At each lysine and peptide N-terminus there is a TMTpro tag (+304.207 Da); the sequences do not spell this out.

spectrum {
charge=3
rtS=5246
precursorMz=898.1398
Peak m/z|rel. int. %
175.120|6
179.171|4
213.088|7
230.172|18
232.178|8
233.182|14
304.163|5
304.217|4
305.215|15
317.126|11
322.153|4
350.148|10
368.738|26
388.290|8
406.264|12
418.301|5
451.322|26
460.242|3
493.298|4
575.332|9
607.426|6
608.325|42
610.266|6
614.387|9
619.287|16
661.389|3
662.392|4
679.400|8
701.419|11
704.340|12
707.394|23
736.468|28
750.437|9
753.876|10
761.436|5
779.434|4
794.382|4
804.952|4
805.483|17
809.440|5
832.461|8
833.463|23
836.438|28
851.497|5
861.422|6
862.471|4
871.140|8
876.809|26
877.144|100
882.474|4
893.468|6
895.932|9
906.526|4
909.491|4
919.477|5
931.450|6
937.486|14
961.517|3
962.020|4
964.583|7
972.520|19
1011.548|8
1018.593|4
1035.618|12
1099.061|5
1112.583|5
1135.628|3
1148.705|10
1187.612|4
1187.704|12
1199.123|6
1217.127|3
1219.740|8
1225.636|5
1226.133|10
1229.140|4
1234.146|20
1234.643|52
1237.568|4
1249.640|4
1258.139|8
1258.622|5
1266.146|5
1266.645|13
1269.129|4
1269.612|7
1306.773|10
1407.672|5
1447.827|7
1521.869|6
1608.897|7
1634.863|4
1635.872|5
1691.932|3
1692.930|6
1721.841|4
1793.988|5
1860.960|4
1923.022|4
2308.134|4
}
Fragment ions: 451.32 [y_1]; 607.43 [y_2]; 304.22 [y_2²⁺]; 736.47 [y_3]; 368.74 [y_3²⁺]; 851.50 [y_4]; 964.58 [y_5]; 1035.62 [y_6]; 1148.71 [y_7]; 1219.74 [y_8]; 1306.77 [y_9]; 1521.87 [y_11]; 761.44 [y_11²⁺]; 1608.90 [y_12]; 804.95 [y_12²⁺]; 406.26 [b_1]; 493.30 [b_2]; 608.33 [b_3]; 707.39 [b_4]; 836.44 [b_5]; 937.49 [b_6]; 1018.59 [y_6-NH3]; 1691.93 [y_13-CH4SO]; 919.48 [b_6-H2O]; 679.40 [a_4]; 909.49 [a_6]; 876.81 [p-CH4SO³⁺]; 305.22 [cleaved tag]; 1692.93 [y_13-CH4SO iso1]
Putative peptide: TSDVETM[Oxidation]SSQSALALDERK
Assignment confidence: very strong
PTMs: oxidation on M7
Chemical formula: C99[13C]14H192N26[15N]4O42S
Calculated monoisotopic mass: 2691.3882 Da
Mass error: +3.5 ppm
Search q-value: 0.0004
Species: Mus musculus
Observed mass: 2691.398 Da

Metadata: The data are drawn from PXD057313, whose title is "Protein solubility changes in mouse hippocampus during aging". Taxon: Mus musculus. Conditions of this sample: run type: fraction series; material: hippocampus; fraction: 34. Digest: trypsin. Measured on Orbitrap Exploris 480 (HCD).